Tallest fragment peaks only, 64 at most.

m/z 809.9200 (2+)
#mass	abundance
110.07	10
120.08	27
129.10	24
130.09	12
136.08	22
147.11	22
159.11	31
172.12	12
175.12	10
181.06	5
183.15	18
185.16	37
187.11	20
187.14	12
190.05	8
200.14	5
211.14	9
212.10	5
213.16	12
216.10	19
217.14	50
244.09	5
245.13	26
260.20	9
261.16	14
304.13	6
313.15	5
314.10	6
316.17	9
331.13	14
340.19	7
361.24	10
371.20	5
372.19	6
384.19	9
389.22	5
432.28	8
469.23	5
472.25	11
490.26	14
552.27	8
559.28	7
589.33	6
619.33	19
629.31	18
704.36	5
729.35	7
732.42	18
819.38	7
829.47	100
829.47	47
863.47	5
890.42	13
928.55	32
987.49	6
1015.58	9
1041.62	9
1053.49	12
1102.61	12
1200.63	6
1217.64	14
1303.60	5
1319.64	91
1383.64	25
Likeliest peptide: SVSQDSSPSQALATLK
P(correct): 99%
PTMs: none
Chemical formula: C67H115N19O27
Calculated monoisotopic mass: 1617.8210 Da
Error: +2.8 ppm
Share of listed intensity explained: 21%
Bonds covered: 9 of 15
Neutral mass: 1617.825 Da
Residues the ladder does not order: S1-V2, S3-Q4, P8-L12
Ion assignments:
y9	928.55
a2	159.11
y1-H2O	129.10
y1	147.11
b2	187.11
y12	1217.64
y1-NH3	130.09
y11	1102.61
y3	361.24
y10	1015.58
b4-H2O	384.19
y2	260.20
y4	432.28

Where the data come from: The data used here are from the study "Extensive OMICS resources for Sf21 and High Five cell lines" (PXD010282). Species listed for the study: Spodoptera frugiperda and Trichoplusia ni. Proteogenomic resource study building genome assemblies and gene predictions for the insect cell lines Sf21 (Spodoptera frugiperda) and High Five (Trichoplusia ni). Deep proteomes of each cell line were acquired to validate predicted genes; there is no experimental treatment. Experimental condition: strain: Sf21; material: cells; extract: tryptic peptides, high pH reversed-phase prefractionated; method: MaxQuant Andromeda peak list, HCD FTMS. Cleavage enzyme: trypsin. Multiply charged fragments may be listed at their singly charged m/z, since the data were charge-deconvoluted.